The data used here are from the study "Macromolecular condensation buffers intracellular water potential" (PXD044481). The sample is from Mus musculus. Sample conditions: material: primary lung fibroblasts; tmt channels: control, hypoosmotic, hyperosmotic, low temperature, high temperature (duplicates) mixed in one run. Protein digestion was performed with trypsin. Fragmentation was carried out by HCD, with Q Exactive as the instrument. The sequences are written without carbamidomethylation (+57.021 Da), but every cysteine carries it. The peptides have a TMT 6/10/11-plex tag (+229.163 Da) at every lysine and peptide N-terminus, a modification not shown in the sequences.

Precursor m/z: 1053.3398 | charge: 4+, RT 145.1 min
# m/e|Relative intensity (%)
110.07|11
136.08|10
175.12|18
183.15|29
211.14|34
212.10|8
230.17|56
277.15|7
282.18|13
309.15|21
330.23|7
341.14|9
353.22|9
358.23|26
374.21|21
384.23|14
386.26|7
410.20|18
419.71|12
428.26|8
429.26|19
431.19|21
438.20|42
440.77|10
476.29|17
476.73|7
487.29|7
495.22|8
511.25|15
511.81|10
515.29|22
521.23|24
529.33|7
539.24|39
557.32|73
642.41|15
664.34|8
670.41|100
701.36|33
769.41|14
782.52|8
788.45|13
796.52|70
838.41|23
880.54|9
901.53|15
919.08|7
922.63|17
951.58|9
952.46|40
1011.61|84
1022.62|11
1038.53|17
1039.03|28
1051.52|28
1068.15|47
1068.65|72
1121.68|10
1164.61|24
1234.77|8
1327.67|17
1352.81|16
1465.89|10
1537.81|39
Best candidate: QAQIPLAAVIKPFADIPPNETPLYLVNHGESGPVR
Confidence: 99%
PTMs: only the fixed ones; Elemental formula: C188[13C]8H311N47[15N]2O53; Precursor error: -1.3 ppm; Backbone bonds with an ion: 22 of 34; Protein's organism: Mus musculus; Measured neutral mass: 4209.330 Da; Order taken from the database: P5-L6, P12-D15, P17-T21, P22-L23, G29-E30, G32-V34
Annotated peaks: y1 = 175.12, y4 = 428.26, y5 = 515.29, y7 = 701.36, y8 = 838.41, y8++ = 419.71, y9 = 952.46, y9++ = 476.73, y10 = 1051.52, y11 = 1164.61, y12 = 1327.67, y12++ = 664.34, y14 = 1537.81, y14++ = 769.41, y19++ = 1038.53, b1 = 358.23, b2 = 429.26, b3 = 557.32, b4 = 670.41, b6 = 880.54, b7 = 951.58, b8 = 1022.62, b9 = 1121.68, b10 = 1234.77, b11++ = 796.52, b15++ = 1011.61, b16++ = 1068.15, a1 = 330.23, a3 = 529.33, a4 = 642.41, int(IP-CO) = 183.15, int(IP) = 211.14, int(PN) = 212.10, int(LY) = 277.15, int(PLA) = 282.18, int(PPN) = 309.15, int(PNE) = 341.14, int(PLAA) = 353.22, int(PLY) = 374.21, int(PFAD) = 431.19, int(PPNE) = 438.20, int(PLYL) = 487.29, int(PPNET) = 539.24, immonium H = 110.07, immonium Y = 136.08, cleaved tag = 230.17, y19++ 13C = 1039.03, b16++ 13C = 1068.65